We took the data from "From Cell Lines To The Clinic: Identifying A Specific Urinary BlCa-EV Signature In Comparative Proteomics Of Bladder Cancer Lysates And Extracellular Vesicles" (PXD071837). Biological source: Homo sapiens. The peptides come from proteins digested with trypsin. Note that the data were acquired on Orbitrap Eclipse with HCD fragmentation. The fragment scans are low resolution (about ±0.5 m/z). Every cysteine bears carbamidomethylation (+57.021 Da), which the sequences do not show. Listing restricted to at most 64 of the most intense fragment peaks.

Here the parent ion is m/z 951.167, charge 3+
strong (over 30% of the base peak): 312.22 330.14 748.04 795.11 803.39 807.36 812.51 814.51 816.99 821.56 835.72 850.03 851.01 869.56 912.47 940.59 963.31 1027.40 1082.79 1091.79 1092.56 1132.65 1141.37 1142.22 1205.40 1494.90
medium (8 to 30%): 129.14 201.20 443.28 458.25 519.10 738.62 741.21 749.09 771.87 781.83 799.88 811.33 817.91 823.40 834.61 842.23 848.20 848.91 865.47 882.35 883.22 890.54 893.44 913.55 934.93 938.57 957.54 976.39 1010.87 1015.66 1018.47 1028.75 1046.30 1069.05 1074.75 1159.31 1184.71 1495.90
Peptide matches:
1. LSELQVEQTSLEPLQESPRPTGVWK, 0.99
Modified residues: none
Molecular formula: C126H203N33O42
Monoisotopic mass: 2850.4763 Da
Share of listed intensity explained: 42%
Backbone bonds with an ion: 11 of 24
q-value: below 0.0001
Source protein: Natriuretic peptides B (NPPB, P16860)
Location: 54-78
Organism: Homo sapiens
Order not fixed by the main ion series: L1-S2, E7-Q8, S10-L11, P13-Q15, E16-S17, P18-K25
Marked peaks:
- 940.59: y8
- 1494.90: y13
- 748.04: y13^2
- 812.51: y14^2
- 912.47: y16^2
- 963.31: y17^2
- 1091.79: y19^2
- 1141.37: y20^2
- 1205.40: y21^2
- 201.20: b2
- 330.14: b3
- 443.28: b4
- 1028.75: b9
- 848.91: b15^2
- 129.14: y1-18
- 312.22: b3-18
- 1027.40: y9 or y18^2
- 1082.79: b19^2 or y19-18^2
- 1495.90: y13+i